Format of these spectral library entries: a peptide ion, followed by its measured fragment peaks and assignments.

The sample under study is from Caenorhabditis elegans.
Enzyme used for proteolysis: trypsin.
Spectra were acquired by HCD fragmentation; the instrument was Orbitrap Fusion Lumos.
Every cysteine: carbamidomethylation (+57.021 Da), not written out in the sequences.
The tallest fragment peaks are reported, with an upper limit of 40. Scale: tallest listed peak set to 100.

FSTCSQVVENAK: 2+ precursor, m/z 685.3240
Peak: 120.081 / 25 (immonium F)
Peak: 183.077 / 13
Peak: 200.104 / 30
Peak: 207.114 / 23 (a2)
Peak: 216.099 / 63
Peak: 217.099 / 15 (b2-H2O)
Peak: 235.109 / 12 (b2)
Peak: 239.096 / 14
Peak: 258.109 / 12
Peak: 262.087 / 13
Peak: 315.169 / 13 (y3-NH3)
Peak: 318.146 / 14 (b3-H2O)
Peak: 329.184 / 15
Peak: 332.195 / 21 (y3)
Peak: 355.071 / 26
Peak: 356.074 / 31
Peak: 359.031 / 45
Peak: 360.030 / 53
Peak: 375.201 / 23
Peak: 429.090 / 27
Peak: 430.092 / 43
Peak: 461.239 / 40 (y4)
Peak: 534.268 / 25
Peak: 560.308 / 42 (y5)
Peak: 585.339 / 100
Peak: 605.305 / 30
Peak: 659.374 / 35 (y6)
Peak: 784.433 / 27
Peak: 787.430 / 18 (y7)
Peak: 791.383 / 64
Peak: 874.466 / 72 (y8)
Peak: 913.479 / 39
Peak: 954.444 / 23
Peak: 1024.509 / 21
Peak: 1034.498 / 43 (y9)
Peak: 1041.503 / 44
Peak: 1042.493 / 28
Peak: 1135.543 / 22 (y10)
Peak: 1154.606 / 18
Peak: 1170.522 / 61
Est. probability: 99%

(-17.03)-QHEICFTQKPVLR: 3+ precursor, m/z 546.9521
Peak: 117.103 / 5
Peak: 120.081 / 8 (immonium F)
Peak: 129.103 / 11
Peak: 143.119 / 4
Peak: 175.120 / 9 (y1)
Peak: 221.104 / 11 (a2)
Peak: 232.113 / 6
Peak: 240.136 / 6
Peak: 243.082 / 7
Peak: 249.099 / 22 (b2)
Peak: 260.108 / 13
Peak: 280.113 / 9 (internal CF-CO)
Peak: 308.109 / 4 (internal CF)
Peak: 378.144 / 19 (b3)
Peak: 452.230 / 24
Peak: 463.231 / 4 (a4)
Peak: 484.328 / 51 (y4)
Peak: 491.230 / 13 (b4)
Peak: 516.750 / 6
Peak: 541.284 / 6 (p-NH3^3+)
Peak: 573.295 / 10
Peak: 574.821 / 16 (y9^2+)
Peak: 612.423 / 13 (y5)
Peak: 616.811 / 46
Peak: 631.363 / 7 (y10^2+)
Peak: 631.863 / 8 (y10^2+ iso1)
Peak: 651.261 / 13 (b5)
Peak: 681.838 / 5
Peak: 686.878 / 4 (y11-H2O^2+)
Peak: 690.345 / 100
Peak: 695.884 / 10 (y11^2+)
Peak: 707.323 / 4
Peak: 740.485 / 8 (y6)
Peak: 770.361 / 32
Peak: 798.322 / 4 (b6)
Peak: 832.418 / 5
Peak: 841.527 / 9 (y7)
Peak: 881.365 / 8 (b7-H2O)
Peak: 886.427 / 10
Peak: 988.599 / 5 (y8)
Est. probability: 99%

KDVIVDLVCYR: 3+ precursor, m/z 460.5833
Peak: 120.081 / 12
Peak: 129.102 / 11
Peak: 136.076 / 5 (immonium Y)
Peak: 147.113 / 7
Peak: 158.093 / 4 (y1-NH3)
Peak: 175.119 / 21 (y1)
Peak: 199.181 / 7
Peak: 201.123 / 8
Peak: 215.103 / 7 (internal DV)
Peak: 233.165 / 20
Peak: 234.145 / 5
Peak: 244.128 / 9 (b2)
Peak: 251.103 / 5
Peak: 260.197 / 6
Peak: 261.159 / 4
Peak: 275.176 / 7
Peak: 296.106 / 9
Peak: 321.156 / 8 (y2-NH3)
Peak: 328.187 / 10 (internal DVI)
Peak: 338.183 / 12 (y2)
Peak: 343.198 / 13 (b3)
Peak: 345.225 / 14
Peak: 357.215 / 6
Peak: 383.191 / 4
Peak: 428.286 / 6 (a4)
Peak: 456.283 / 27 (b4)
Peak: 481.188 / 8 (y3-NH3)
Peak: 498.214 / 100 (y3)
Peak: 555.349 / 12 (b5)
Peak: 562.266 / 5
Peak: 571.315 / 6
Peak: 597.283 / 63 (y4)
Peak: 617.312 / 7 (y10-H2O^2+)
Peak: 660.393 / 43
Peak: 670.377 / 50 (b6)
Peak: 710.365 / 19 (y5)
Peak: 783.459 / 20 (b7)
Peak: 807.461 / 22
Peak: 822.382 / 8
Peak: 825.390 / 23 (y6)
Est. probability: 99%